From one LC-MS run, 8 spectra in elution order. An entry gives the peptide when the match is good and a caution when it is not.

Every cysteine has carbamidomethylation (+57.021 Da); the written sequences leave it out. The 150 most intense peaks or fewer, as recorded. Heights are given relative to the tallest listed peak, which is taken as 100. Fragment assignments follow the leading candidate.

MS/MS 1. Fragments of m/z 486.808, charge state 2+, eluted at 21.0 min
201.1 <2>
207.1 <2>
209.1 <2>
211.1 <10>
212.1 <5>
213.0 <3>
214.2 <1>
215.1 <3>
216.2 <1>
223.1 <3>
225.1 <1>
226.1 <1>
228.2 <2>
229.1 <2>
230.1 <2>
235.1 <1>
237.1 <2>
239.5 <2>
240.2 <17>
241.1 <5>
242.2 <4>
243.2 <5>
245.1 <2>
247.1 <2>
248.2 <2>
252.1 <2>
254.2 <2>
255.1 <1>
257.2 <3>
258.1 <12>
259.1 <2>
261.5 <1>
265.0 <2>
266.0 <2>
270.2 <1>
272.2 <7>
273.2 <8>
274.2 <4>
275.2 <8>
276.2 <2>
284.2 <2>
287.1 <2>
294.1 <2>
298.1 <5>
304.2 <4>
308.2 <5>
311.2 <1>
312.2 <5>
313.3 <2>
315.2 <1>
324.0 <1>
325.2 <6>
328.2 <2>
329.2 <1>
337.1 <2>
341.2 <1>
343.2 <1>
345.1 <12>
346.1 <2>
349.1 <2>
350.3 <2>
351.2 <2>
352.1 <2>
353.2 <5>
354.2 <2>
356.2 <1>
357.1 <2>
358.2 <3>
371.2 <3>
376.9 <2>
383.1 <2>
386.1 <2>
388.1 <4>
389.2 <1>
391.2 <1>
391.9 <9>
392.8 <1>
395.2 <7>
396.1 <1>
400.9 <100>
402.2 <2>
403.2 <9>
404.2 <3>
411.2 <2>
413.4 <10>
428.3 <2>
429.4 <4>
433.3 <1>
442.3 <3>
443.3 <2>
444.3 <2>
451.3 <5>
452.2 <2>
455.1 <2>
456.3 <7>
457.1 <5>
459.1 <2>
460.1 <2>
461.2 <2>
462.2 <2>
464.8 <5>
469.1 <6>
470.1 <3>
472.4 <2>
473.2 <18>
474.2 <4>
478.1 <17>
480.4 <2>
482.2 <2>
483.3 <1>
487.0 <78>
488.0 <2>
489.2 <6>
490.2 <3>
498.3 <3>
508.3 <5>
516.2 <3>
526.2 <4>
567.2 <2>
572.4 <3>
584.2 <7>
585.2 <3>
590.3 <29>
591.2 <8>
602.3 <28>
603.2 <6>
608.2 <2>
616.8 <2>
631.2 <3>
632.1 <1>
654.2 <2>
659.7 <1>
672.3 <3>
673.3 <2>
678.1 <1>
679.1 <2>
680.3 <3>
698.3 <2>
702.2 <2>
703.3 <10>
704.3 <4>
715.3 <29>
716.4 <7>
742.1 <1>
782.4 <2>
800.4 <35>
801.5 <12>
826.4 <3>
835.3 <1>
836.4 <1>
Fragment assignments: 258.1 y2-17, 275.2 y2, 388.1 y3, 389.2 y3 iso1, 391.9 y7-18(2+), 400.9 y7(2+), 478.1 precursor-18(2+), 489.2 y4, 567.2 b6-18, 590.3 y5, 591.2 y5 iso1, 680.3 b7-18, 703.3 y6, 704.3 y6 iso1, 800.4 y7, 801.5 y7 iso1, 826.4 b8
Peptide matches: {"ATPITTIKK": "98%"}

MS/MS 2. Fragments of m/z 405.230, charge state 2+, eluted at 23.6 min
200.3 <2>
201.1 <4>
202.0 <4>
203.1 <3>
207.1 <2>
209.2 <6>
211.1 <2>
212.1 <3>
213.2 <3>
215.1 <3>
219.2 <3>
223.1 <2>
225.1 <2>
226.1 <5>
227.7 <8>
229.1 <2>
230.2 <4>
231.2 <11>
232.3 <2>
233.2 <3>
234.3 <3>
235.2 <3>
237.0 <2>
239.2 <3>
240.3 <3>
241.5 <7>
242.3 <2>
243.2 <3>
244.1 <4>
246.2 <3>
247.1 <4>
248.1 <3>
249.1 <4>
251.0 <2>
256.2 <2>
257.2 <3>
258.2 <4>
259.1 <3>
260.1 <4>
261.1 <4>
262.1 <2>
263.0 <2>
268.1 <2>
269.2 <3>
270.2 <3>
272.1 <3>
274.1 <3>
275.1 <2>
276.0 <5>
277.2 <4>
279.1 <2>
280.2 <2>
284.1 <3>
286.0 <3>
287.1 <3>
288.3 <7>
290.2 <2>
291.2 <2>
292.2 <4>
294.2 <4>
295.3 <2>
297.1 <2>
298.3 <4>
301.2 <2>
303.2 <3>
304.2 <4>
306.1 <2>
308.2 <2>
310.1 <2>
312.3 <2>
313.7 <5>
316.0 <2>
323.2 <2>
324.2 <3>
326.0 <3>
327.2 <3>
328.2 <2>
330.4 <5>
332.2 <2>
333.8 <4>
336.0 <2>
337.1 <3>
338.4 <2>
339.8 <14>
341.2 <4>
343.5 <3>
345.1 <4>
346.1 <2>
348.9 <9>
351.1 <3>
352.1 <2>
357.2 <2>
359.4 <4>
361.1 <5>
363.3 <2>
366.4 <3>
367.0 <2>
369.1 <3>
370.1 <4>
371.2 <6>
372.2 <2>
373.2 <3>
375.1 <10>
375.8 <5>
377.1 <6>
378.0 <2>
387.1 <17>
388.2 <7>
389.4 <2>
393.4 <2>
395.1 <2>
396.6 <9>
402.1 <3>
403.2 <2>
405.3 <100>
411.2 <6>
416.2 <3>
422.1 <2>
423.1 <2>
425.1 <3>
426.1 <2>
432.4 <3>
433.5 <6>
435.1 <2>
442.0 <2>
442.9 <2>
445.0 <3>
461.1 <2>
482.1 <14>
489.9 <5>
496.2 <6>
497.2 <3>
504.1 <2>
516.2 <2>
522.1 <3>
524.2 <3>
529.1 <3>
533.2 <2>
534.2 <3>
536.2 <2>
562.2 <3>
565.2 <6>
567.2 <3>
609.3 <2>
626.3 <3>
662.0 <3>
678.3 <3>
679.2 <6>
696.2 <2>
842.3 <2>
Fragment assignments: -
Peptide matches: unassigned

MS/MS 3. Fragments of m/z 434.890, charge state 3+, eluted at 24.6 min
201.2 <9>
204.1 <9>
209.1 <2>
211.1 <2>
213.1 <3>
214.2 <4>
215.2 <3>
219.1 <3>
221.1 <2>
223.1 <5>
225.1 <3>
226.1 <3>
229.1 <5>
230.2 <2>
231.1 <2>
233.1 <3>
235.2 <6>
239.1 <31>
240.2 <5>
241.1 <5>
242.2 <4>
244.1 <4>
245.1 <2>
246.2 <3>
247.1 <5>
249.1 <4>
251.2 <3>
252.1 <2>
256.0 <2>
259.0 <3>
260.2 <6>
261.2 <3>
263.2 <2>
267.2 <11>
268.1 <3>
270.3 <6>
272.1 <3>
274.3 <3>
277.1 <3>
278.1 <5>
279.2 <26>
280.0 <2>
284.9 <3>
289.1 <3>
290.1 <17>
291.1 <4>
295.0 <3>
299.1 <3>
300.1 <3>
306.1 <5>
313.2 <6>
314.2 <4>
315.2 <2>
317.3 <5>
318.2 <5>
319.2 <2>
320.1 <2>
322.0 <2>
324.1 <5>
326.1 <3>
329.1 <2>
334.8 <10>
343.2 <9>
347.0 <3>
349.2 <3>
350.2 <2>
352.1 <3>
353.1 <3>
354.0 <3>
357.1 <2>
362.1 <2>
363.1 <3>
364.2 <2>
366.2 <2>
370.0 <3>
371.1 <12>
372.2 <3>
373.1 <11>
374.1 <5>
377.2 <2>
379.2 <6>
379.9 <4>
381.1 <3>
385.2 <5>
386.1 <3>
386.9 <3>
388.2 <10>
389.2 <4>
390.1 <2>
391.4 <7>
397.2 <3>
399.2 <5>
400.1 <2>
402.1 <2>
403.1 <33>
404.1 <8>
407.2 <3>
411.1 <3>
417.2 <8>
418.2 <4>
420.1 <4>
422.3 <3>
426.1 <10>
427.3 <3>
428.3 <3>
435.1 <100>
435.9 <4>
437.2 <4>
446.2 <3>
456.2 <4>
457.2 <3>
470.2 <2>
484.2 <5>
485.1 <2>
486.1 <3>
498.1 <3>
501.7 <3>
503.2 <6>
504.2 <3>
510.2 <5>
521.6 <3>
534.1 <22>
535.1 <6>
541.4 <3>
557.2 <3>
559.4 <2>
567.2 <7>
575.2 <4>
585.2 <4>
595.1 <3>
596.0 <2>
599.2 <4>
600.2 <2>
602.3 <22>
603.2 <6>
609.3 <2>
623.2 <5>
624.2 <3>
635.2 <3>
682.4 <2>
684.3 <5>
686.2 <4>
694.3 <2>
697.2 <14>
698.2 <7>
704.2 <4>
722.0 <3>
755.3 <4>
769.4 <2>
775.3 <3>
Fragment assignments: -
Peptide matches: unidentified

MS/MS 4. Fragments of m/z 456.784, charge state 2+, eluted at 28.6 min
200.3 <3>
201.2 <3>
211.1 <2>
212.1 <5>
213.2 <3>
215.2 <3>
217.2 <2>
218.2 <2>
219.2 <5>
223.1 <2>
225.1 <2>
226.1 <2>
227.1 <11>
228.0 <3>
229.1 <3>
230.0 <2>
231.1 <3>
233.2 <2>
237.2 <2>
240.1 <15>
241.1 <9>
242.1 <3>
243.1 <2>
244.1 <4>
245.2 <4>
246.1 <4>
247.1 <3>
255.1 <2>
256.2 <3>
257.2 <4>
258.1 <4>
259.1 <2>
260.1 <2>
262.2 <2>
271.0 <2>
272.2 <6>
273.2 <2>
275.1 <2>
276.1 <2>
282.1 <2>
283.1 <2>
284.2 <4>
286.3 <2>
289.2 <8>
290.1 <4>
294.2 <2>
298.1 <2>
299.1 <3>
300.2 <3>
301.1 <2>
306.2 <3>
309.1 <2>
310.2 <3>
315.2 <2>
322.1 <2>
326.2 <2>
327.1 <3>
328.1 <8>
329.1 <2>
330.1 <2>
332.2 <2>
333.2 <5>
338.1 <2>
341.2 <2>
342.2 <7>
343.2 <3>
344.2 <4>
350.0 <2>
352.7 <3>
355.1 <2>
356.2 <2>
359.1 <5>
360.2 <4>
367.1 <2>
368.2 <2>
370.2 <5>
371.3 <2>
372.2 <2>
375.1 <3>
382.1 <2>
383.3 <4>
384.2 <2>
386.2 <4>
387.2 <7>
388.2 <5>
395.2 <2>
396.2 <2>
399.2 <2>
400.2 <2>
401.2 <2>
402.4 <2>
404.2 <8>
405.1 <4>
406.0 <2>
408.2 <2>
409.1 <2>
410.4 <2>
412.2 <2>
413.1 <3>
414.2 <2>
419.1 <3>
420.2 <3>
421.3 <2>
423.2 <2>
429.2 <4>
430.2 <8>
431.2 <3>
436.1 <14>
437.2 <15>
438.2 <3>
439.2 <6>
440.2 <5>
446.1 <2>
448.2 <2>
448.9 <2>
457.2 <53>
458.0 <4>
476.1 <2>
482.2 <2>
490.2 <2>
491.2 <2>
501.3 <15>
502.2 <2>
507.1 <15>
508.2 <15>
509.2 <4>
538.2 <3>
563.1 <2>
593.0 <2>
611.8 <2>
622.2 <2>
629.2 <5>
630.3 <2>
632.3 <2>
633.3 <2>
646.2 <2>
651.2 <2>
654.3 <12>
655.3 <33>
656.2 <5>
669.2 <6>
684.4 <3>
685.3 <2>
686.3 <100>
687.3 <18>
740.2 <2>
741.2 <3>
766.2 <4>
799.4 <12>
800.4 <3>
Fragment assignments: 227.1 b2, 246.1 y2, 256.2 a3, 284.2 b3, 359.1 y3, 430.2 y4, 431.2 y4 iso1, 501.3 y5, 502.2 y5 iso1, 629.2 y6, 630.3 y6 iso1, 686.3 y7, 687.3 y7 iso1, 799.4 y8, 800.4 y8 iso1
Peptide matches: {"IIGQAALAR": "90%"}

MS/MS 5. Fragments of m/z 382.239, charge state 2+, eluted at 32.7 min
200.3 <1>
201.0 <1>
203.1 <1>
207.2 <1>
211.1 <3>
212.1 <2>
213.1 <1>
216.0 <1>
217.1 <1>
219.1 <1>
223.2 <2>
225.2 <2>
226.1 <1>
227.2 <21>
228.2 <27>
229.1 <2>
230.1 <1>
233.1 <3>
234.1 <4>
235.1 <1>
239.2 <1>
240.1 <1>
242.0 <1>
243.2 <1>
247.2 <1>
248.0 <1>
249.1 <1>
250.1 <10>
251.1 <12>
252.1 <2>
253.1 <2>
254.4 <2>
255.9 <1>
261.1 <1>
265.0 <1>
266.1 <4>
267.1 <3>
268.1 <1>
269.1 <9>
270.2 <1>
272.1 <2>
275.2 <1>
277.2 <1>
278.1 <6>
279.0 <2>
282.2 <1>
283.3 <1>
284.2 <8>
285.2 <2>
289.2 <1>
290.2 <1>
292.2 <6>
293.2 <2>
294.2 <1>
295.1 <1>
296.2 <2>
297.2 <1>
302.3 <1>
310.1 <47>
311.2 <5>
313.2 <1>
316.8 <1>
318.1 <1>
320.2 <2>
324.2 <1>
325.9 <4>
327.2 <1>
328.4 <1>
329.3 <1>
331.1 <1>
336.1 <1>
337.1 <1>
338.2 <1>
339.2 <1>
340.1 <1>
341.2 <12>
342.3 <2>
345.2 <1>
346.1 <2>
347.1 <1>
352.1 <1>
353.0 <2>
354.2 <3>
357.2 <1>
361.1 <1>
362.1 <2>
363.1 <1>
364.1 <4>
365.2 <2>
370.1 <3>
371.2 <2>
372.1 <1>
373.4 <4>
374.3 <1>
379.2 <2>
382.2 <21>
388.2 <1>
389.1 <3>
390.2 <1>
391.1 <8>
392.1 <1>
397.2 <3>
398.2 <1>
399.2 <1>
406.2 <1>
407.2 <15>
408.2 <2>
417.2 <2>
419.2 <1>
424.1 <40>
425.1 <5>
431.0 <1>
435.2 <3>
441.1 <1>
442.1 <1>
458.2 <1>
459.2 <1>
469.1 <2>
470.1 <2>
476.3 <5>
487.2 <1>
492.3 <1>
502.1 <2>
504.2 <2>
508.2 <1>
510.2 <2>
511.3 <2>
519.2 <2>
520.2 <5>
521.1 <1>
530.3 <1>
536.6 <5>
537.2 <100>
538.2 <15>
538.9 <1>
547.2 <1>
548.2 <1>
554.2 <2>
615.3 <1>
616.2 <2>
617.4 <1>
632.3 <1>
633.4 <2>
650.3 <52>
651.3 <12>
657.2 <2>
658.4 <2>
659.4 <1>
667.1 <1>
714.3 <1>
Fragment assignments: -
Peptide matches: unknown

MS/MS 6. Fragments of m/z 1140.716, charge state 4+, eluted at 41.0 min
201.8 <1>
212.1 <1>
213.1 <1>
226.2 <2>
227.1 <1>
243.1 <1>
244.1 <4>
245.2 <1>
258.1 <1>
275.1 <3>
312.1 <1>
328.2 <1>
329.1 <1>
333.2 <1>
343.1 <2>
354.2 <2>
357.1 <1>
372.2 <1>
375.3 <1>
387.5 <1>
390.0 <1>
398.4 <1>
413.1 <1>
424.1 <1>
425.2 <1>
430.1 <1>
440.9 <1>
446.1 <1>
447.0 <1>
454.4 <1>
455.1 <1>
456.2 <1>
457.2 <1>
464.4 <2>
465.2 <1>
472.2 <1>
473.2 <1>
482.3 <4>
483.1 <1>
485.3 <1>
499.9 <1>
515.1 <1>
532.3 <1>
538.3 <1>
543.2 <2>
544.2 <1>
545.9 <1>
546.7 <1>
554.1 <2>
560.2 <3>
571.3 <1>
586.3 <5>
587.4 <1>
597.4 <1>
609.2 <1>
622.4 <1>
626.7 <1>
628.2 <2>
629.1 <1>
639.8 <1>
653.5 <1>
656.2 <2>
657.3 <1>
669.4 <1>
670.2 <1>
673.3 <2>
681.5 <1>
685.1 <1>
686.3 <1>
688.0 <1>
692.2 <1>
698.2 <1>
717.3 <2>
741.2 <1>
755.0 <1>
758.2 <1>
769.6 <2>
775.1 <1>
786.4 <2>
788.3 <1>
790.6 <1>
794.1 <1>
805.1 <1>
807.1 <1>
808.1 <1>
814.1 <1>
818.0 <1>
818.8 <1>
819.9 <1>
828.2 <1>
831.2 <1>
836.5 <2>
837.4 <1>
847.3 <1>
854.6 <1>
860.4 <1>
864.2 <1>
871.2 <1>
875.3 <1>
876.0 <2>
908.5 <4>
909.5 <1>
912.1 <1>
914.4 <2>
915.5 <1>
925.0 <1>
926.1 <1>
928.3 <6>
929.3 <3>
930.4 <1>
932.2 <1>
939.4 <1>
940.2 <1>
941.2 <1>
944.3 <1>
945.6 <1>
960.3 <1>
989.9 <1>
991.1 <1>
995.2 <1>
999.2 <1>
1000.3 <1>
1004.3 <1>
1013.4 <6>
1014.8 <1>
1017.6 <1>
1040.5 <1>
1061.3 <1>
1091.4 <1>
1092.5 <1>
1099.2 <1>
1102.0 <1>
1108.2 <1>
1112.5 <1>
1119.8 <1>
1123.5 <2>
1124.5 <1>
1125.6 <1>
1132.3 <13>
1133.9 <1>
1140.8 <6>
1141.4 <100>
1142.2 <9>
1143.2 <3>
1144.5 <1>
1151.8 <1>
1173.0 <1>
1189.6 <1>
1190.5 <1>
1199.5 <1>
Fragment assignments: 226.2 y2-18, 244.1 y2, 275.1 b2, 375.3 y3, 390.0 b3, 543.2 b5-18, 544.2 b5-18 iso1, 586.3 y5, 587.4 y5 iso1, 692.2 b6, 717.3 y6, 807.1 b7, 808.1 b7 iso1, 836.5 b20(3+), 875.3 b14(2+), 928.3 y8, 929.3 y8 iso1, 939.4 b15(2+), 944.3 b8, 1013.4 b16(2+), 1189.6 b19(2+)
Peptide matches: {"HHDGNMDHMYHMQDQFPQQEAMSNMENANYPNMPNMPK": "99%"}

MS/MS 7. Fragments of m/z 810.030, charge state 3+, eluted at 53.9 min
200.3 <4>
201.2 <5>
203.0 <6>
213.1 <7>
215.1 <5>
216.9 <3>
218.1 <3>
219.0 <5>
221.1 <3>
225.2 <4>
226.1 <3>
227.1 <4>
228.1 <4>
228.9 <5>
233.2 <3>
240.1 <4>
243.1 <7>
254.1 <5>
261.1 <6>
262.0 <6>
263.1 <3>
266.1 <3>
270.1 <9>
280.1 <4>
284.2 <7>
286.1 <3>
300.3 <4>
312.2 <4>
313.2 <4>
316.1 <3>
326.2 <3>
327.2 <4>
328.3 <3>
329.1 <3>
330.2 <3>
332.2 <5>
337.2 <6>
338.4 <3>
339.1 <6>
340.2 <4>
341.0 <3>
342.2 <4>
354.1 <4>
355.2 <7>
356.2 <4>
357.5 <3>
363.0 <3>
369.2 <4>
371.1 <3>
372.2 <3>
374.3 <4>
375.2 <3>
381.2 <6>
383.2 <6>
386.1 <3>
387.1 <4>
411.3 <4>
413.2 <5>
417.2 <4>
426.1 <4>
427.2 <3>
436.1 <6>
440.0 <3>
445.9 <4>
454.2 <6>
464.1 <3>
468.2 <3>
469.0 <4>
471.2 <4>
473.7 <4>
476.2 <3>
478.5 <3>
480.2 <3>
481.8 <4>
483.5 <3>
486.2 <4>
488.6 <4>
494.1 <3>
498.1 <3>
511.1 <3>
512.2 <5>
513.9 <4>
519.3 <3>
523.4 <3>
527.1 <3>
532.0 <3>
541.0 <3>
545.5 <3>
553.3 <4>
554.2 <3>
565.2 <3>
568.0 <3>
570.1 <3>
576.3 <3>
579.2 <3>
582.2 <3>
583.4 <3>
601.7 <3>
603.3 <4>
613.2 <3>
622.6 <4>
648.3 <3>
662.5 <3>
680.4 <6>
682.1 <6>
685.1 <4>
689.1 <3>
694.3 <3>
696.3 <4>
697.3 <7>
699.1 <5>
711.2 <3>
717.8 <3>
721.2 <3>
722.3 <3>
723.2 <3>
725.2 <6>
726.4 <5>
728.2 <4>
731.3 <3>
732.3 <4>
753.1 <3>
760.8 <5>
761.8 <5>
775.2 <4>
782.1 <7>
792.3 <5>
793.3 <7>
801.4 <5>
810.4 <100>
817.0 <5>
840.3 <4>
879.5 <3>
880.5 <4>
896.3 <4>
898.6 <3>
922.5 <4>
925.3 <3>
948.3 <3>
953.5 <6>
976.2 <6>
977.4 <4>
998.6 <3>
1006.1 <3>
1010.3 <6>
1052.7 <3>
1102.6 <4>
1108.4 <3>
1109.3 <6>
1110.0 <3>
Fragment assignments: -
Peptide matches: none found

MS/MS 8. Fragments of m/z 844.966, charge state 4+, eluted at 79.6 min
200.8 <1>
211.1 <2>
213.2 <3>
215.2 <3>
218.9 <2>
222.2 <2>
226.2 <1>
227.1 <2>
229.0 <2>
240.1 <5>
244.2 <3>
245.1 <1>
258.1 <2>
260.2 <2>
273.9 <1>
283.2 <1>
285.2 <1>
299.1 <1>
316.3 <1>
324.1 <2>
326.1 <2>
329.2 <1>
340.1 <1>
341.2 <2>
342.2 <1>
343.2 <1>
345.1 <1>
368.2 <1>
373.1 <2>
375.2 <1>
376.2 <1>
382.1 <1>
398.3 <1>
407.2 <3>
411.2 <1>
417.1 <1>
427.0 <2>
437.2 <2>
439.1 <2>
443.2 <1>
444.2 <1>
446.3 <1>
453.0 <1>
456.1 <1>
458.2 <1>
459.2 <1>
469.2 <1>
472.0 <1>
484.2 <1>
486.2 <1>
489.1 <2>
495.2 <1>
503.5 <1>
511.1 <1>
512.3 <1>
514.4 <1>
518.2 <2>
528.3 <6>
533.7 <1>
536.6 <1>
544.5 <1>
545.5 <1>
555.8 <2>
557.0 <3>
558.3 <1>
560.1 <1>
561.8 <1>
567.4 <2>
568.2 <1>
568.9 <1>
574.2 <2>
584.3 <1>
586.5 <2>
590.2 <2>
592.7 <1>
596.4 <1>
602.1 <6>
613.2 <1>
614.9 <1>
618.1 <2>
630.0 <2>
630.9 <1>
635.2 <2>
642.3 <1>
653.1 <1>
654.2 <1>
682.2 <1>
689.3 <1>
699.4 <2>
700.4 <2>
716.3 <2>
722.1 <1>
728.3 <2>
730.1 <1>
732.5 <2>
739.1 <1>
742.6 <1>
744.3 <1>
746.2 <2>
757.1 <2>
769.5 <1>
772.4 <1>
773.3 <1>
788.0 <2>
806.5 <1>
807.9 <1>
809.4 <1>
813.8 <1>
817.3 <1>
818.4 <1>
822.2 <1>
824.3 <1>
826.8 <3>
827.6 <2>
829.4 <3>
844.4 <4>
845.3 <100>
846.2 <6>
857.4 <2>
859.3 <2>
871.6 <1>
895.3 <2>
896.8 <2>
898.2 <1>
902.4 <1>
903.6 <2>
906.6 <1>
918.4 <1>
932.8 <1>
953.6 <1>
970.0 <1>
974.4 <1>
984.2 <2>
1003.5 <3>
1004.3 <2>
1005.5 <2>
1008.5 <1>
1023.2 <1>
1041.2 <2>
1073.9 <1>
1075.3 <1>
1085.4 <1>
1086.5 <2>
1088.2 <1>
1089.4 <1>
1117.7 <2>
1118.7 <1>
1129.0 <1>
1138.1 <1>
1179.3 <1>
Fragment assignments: -
Peptide matches: no confident match

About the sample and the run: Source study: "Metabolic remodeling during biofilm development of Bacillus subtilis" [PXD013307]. The sample under study is from Bacillus subtilis subsp. subtilis NCIB 3610 = ATCC 6051 = DSM 10. Sample conditions: strain: NCIB 3610; material: pellicle biofilm cells; time: 32 h. Peptides were generated by digestion with trypsin. Fragmentation type: HCD. Fragment masses are of low resolution, good to about 0.5 m/z.